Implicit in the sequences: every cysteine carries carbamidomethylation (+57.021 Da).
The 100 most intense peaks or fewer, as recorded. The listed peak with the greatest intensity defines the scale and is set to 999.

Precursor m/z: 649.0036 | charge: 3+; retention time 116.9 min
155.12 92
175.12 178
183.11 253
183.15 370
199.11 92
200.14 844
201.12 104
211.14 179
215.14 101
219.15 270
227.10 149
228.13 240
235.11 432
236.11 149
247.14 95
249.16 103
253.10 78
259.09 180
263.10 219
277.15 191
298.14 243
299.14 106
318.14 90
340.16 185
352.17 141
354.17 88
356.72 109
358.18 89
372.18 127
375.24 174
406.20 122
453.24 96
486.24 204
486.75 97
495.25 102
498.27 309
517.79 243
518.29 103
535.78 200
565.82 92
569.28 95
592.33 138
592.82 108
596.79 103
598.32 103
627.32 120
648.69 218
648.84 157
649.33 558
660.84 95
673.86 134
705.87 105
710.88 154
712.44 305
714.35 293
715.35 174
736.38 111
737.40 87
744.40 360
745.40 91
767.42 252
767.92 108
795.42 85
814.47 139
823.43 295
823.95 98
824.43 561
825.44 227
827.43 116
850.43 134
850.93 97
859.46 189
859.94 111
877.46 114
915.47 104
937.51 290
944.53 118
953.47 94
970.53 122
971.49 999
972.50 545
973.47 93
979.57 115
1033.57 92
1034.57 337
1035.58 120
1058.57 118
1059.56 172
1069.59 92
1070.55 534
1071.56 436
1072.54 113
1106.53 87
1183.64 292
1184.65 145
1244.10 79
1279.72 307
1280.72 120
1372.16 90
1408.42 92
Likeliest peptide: NLEELYLVGSLSHDISR
Posterior probability: 0.99
Error: -3.2 ppm; Share of listed intensity explained: 36%; Bond coverage: 10 of 16; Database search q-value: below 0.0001; Protein match: Volume-regulated anion channel subunit LRRC8C (LRRC8C, Q8TDW0); Location: 515-531; Observed mass: 1943.989 Da; Residues whose order the peaks leave open: N1-L2, E3-L5, G9-S10, H13-D14, I15-S16
Peak identities: 175.12 -> y1, 200.14 -> a2, 228.13 -> b2, 340.16 -> b3-NH3, 354.17 -> int. LEE-H2O, 372.18 -> int. LEE, 375.24 -> y3, 406.20 -> int. ELY, 486.24 -> y9^2+, 486.75 -> y9^2+ M+1, 535.78 -> y10^2+, 592.33 -> y11^2+, 627.32 -> y5, 673.86 -> y12^2+, 714.35 -> y6, 715.35 -> y6 M+1, 827.43 -> y7, 850.43 -> y15-H2O^2+, 850.93 -> y15-H2O^2+ M+1, 859.46 -> y15^2+, 953.47 -> y9-H2O, 971.49 -> y9, 972.50 -> y9 M+1, 1070.55 -> y10, 1071.56 -> y10 M+1, 1183.64 -> y11, 1184.65 -> y11 M+1

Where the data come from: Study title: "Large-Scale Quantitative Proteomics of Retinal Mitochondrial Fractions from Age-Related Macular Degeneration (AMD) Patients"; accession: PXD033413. Species: Homo sapiens. Sample conditions: material: retinal pigment epithelium, organelle-enriched fraction; clinical group: early AMD (Minnesota Grading System stage 2). The protease here was trypsin. The instrument in this experiment was Orbitrap Fusion Lumos.